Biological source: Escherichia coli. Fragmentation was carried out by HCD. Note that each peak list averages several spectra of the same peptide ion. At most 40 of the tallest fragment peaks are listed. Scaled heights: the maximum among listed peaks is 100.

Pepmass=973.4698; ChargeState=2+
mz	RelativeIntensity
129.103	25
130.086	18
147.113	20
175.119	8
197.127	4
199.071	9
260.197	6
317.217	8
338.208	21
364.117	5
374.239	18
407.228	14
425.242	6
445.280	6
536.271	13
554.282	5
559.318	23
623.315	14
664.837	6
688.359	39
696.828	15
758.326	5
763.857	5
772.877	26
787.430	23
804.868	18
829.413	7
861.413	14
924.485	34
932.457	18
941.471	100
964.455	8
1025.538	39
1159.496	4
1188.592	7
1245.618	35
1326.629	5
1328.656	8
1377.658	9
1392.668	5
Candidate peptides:
* E(-18.01)ILSEM(+15.99)GYTHVENAGGLK, probability 99%
Modified residues: cyclisation to pyroglutamate on E1 and oxidation on M6 | Monoisotopic mass: 1944.9251 Da | Backbone bonds with an ion: 16 of 17 | Protein match: Thiosulfate sulfurtransferase PspE (pspE, P23857) | Residues: 78-95
What each peak is:
y1	147.113
y2	260.197
y3	317.217
y4	374.239
y5	445.280
y6	559.318
y7	688.359
y8	787.430
y9	924.485
y10	1025.538
y11	1188.592
y12	1245.618
y12^2	623.315
y13	1392.668
y13^2	696.828
y15^2	804.868
y16^2	861.413
b3	338.208
b4	425.242
b5	554.282
b7	758.326
b10	1159.496
y1-18	129.103
y1-17	130.086
y13-64	1328.656
y13-64^2	664.837
y15-64^2	772.877
y16-64^2	829.413
b4-18	407.228
b5-18	536.271
a2	197.127
p-64^2	941.471
p-18^2	964.455
int SEM(+15.99)	364.117